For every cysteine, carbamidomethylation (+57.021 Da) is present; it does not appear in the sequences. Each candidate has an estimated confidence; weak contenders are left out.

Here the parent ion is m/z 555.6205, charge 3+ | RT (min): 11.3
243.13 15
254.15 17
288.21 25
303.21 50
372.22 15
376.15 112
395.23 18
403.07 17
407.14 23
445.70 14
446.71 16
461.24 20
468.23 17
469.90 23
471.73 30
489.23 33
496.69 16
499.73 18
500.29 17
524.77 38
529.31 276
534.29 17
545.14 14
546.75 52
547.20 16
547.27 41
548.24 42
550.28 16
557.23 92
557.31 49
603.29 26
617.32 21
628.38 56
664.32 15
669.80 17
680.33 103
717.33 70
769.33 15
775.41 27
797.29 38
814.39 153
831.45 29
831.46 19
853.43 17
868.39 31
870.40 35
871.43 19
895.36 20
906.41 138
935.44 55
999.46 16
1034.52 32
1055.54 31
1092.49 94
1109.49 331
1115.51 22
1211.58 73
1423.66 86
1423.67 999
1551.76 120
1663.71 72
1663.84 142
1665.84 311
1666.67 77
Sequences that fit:
#1 LKPDYICM(ox)VPEKR, almost certain
Modified residues: oxidation on M8; Matched intensity: 42%; From protein: Pyridoxine 5'-phosphate synthase (pdxJ, B2URE7); Order not shown by the fragments: P3-D4, P10-E11, K12-R13
Explained peaks: y2 at 303.21, y4 at 529.31, y5 at 628.38, y6 at 775.41, y7 at 935.44, y7++ at 468.23, y8++ at 524.77, y9 at 1211.58, y11 at 1423.67, y12 at 1551.76, b5 at 617.32, precursor-CH4SO+++ at 534.29, internal-PDY at 376.15, internal-CM(ox)V at 407.14

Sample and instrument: The sample is from Akkermansia muciniphila ATCC BAA-835. Proteolysis: trypsin. MS instrument: timsTOF Pro.